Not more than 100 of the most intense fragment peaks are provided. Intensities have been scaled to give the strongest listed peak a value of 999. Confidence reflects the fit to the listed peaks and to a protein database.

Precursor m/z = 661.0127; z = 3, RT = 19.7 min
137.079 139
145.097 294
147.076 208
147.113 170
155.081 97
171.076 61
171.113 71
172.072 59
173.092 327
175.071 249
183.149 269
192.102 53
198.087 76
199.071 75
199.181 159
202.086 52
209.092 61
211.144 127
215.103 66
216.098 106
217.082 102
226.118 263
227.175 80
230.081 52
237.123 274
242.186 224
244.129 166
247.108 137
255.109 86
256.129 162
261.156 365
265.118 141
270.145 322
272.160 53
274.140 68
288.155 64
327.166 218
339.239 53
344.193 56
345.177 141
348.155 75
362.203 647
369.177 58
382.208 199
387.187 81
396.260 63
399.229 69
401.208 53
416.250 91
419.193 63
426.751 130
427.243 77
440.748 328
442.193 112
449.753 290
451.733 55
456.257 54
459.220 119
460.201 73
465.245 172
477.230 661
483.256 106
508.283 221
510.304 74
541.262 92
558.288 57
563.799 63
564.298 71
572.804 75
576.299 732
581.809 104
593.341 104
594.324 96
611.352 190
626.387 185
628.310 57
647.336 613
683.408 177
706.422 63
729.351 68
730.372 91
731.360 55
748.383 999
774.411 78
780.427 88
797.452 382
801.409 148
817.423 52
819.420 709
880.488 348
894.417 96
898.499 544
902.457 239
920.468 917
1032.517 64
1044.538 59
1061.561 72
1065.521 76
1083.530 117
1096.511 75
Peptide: SSLKPIGNTYTATAVDTNK
Confidence: almost certain
Modifications: none
Elemental formula: C85H141N23O31
Matched intensity: 78%
Bonds covered: 16 of 18
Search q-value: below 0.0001
Protein match: Enoyl-[acyl-carrier-protein] reductase [NADH] (fabV, B6EHQ2)
Species: Aliivibrio salmonicida
Neutral mass: 1980.016 Da
Peak assignments:
m/z 147.113: y1
m/z 261.156: y2
m/z 362.203: y3
m/z 477.230: y4
m/z 576.299: y5
m/z 647.336: y6
m/z 748.383: y7
m/z 819.420: y8
m/z 920.468: y9
m/z 1083.530: y10
m/z 175.071: b2
m/z 288.155: b3
m/z 416.250: b4
m/z 626.387: b6
m/z 683.408: b7
m/z 797.452: b8
m/z 399.229: b8^2+
m/z 898.499: b9
m/z 449.753: b9^2+
m/z 1061.561: b10
m/z 581.809: b11^2+
m/z 244.129: y2-NH3
m/z 344.193: y3-H2O
m/z 345.177: y3-NH3
m/z 173.092: y3-NH3^2+
m/z 459.220: y4-H2O
m/z 460.201: y4-NH3
m/z 558.288: y5-H2O
m/z 730.372: y7-H2O
m/z 731.360: y7-NH3
m/z 801.409: y8-H2O
m/z 401.208: y8-H2O^2+
m/z 902.457: y9-H2O
m/z 451.733: y9-H2O^2+
m/z 1065.521: y10-H2O
m/z 270.145: b3-H2O
m/z 780.427: b8-NH3
m/z 880.488: b9-H2O
m/z 440.748: b9-H2O^2+
m/z 1044.538: b10-NH3
m/z 572.804: b11-H2O^2+
m/z 147.076: a2
m/z 171.113: int. IG
m/z 172.072: int. GN
m/z 183.149: int. PI-CO
m/z 198.087: int. NT-H2O
m/z 199.071: int. DT-H2O
m/z 211.144: int. PI
m/z 215.103: int. VD
m/z 216.098: int. NT
m/z 217.082: int. DT
m/z 237.123: int. TY-CO
m/z 242.186: int. LK
m/z 247.108: int. TY-H2O
m/z 256.129: int. TAT-H2O
m/z 265.118: int. TY
m/z 272.160: int. TAV
m/z 274.140: int. TAT
m/z 339.239: int. LKP
m/z 382.208: int. PIGN
m/z 387.187: int. TAVD
m/z 396.260: int. KPIG
m/z 483.256: int. PIGNT

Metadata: Biological source: Aliivibrio salmonicida LFI1238. The sample: strain: LFI1238; medium: minimal medium with 1% beta-chitin as sole carbon source; time: mid-exponential phase. The peptides result from digestion with trypsin. Instrument = Q Exactive; fragmentation = HCD.